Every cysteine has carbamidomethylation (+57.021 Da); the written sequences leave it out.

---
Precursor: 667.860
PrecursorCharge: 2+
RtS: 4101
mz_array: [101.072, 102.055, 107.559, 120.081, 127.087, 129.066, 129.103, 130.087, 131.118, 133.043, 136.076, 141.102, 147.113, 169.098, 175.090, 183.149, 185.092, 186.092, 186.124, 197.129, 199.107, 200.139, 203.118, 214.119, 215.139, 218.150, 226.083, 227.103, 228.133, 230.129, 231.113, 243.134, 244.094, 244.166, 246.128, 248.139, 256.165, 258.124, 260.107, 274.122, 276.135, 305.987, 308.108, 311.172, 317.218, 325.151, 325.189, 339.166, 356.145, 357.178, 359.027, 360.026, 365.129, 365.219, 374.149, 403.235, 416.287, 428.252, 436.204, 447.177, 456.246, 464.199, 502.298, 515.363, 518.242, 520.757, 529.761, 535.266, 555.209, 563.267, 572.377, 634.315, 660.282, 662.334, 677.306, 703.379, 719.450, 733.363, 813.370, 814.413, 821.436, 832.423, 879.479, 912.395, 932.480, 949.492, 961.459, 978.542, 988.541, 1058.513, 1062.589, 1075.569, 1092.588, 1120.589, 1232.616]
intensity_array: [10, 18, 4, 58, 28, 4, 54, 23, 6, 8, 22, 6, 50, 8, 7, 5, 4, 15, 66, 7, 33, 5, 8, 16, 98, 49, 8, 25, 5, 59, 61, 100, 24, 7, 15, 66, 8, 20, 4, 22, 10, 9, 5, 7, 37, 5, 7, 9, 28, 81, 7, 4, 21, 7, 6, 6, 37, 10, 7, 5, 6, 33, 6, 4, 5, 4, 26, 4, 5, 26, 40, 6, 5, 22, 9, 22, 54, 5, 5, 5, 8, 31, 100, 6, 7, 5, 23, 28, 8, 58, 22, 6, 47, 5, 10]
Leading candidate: LENVCFGVVVAK, confident
Modified residues: only the fixed ones
Chemical formula: C60H99N15O17S
Calculated mass: 1333.7064 Da
Cleavages seen: 9 of 11
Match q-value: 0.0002
Source protein: Phenylalanyl-tRNA synthetase beta chain (CD630_17640, Q186X2)
Protein positions: 13-24
Protein's organism: Clostridioides difficile
Precursor neutral mass: 1333.705 Da
Stretches of unproven order: L1-E2, G7-V8
Explained peaks: [(102.055, "immonium E"), (120.081, "immonium F"), (129.103, "y1-H2O"), (130.087, "y1-NH3"), (133.043, "immonium C(cam)"), (147.113, "y1"), (186.124, "int NV-CO"), (200.139, "y2-H2O"), (214.119, "int NV"), (215.139, "a2"), (218.150, "y2"), (226.083, "int EN-H2O"), (243.134, "b2"), (244.094, "int EN"), (256.165, "int GVV"), (260.107, "int VC"), (308.108, "int CF"), (317.218, "y3"), (339.166, "b3-H2O"), (357.178, "b3"), (365.129, "int CFG"), (374.149, "int NVC"), (403.235, "int FGVV"), (416.287, "y4"), (428.252, "a4"), (456.246, "b4"), (464.199, "int VCFG"), (572.377, "y6"), (719.450, "y7"), (879.479, "y8"), (978.542, "y9"), (1075.569, "y10-NH3"), (1092.588, "y10")]

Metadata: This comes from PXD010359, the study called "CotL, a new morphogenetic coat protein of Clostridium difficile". organism=Clostridioides difficile 630. Sample details: strain: 630; material: spores; extract: total spore proteins, urea 8 M. Protein cleavage by trypsin. Acquisition details: instrument Q Exactive HF, fragmentation HCD.